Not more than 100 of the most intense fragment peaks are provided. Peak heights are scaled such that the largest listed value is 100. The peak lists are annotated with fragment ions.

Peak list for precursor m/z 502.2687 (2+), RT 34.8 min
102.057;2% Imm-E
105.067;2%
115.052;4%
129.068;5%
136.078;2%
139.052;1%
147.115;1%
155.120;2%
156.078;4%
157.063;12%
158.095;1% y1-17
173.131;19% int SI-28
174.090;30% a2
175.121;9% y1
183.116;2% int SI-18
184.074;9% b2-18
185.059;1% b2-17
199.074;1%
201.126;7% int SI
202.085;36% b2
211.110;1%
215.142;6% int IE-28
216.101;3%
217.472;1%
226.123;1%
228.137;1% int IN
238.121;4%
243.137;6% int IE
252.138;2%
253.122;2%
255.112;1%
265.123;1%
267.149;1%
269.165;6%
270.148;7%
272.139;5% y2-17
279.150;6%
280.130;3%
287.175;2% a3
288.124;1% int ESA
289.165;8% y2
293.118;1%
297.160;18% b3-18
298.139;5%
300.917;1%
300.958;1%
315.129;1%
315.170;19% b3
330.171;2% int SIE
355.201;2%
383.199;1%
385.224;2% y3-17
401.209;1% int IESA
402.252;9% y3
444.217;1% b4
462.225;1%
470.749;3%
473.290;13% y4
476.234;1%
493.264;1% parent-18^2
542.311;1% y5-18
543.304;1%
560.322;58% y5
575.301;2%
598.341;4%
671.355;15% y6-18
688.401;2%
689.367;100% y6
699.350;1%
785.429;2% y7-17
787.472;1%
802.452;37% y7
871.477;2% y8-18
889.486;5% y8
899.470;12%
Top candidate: NSIESAINR (very strong)
Formula: C40H70N14O16; Precursor mass error: +13.4 ppm; Bonds covered: 8 of 8; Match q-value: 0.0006; Neutral mass: 1002.523 Da; Residues whose order the peaks leave open: none

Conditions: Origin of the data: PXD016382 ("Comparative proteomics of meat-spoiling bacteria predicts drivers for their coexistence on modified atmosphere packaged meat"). Conditions of this sample: material: bacterial cells; medium: meat simulation medium; time: exponential growth phase. For digestion, trypsin was used. The instrument was Q Exactive HF-X, and the fragmentation method was HCD.